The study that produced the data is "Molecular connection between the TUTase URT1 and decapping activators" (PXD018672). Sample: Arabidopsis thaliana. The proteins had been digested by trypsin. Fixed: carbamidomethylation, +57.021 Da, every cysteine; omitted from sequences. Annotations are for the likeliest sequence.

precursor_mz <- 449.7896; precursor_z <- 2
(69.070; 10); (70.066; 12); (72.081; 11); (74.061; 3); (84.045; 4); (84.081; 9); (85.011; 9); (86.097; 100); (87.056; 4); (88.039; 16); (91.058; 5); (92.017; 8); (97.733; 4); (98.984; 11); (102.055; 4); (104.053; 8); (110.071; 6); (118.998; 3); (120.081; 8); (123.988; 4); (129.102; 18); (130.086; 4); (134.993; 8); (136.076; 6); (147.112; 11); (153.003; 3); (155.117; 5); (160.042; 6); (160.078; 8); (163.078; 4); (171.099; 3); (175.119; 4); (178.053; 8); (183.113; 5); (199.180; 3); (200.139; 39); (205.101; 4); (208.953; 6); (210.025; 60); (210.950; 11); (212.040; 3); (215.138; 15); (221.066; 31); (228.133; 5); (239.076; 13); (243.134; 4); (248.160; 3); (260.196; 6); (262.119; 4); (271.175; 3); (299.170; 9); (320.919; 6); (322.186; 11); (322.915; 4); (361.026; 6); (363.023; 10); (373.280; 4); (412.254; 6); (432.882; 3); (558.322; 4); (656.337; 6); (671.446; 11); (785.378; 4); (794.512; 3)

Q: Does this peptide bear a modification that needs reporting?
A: No, none to report.

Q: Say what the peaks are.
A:
* 147.112 = y1+ +K
* 260.196 = y2+ +L
* 373.280 = y3+ +I
* 671.446 = y6+ +NAL
* 228.133 = b2+ +NI
* 129.102 = y1-H2O+
* 130.086 = y1-NH3+
* 87.056 = a1+
* 200.139 = a2+
* 299.170 = internal INA
* 412.254 = internal INAL
* 84.081 = immonium K-NH3
* 86.097 = immonium L/I

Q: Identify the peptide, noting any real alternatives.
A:
- NINALILK: high, 98%

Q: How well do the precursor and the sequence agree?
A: m/z calculated: 449.7897. Resulting error: -0.1 ppm.

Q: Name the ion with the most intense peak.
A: Ion immonium L/I is the peak at m/z 86.097: the immonium ion of leucine or isoleucine.

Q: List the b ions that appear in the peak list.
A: b2.

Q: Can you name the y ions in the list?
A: y1, y2, y3 and y6.